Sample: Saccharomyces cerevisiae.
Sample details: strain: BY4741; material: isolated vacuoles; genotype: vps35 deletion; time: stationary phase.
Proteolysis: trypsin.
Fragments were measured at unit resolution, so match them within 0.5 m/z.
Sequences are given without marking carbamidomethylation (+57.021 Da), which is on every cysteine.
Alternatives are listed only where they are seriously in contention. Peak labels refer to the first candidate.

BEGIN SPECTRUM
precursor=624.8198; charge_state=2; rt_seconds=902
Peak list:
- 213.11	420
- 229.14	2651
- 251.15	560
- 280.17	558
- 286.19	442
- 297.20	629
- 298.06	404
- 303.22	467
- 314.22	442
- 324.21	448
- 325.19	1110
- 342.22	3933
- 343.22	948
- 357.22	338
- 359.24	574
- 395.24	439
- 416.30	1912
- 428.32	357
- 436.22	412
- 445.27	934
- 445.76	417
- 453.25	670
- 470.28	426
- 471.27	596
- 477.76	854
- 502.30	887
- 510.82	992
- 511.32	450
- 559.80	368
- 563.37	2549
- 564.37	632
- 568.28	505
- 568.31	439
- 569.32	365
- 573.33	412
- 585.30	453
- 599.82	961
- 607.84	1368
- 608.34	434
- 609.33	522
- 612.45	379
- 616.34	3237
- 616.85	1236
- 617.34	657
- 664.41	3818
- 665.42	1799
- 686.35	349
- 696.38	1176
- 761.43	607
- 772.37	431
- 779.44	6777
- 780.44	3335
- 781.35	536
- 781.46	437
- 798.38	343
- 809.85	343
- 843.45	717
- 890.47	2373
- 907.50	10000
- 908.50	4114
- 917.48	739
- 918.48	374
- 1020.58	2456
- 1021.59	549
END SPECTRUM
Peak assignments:
907.50 y(7)
779.44 y(6)
908.50 y(7) M+1
342.22 b(3)
664.41 y(5)
780.44 y(6) M+1
229.14 b(2)
563.37 y(4)
1020.58 y(8)
890.47 y(7)-NH3
416.30 y(3)
665.42 y(5) M+1
325.19 b(3)-NH3
510.82 y(8)++
445.27 y(7)-H2O++
453.25 b(4)-NH3
564.37 y(4) M+1
761.43 y(6)-H2O
1021.59 y(8) M+1
568.28 b(5)-NH3
303.22 y(2)
585.30 b(5)
324.21 b(3)-H2O
286.19 y(2)-NH3
314.22 a(3)
470.28 b(4)
686.35 b(6)
Likeliest peptide: NNIQDTFLQR, 99%
Modified residues: none; Molecular formula: C53H85N17O18; Theoretical neutral mass: 1247.6258 Da; Error: -0.6 ppm; Backbone bonds with an ion: 7 of 9; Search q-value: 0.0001; Source protein: Outer spore wall protein 7 (OSW7, P43611); Location: 475-484; Species: Saccharomyces cerevisiae; Observed mass: 1247.625 Da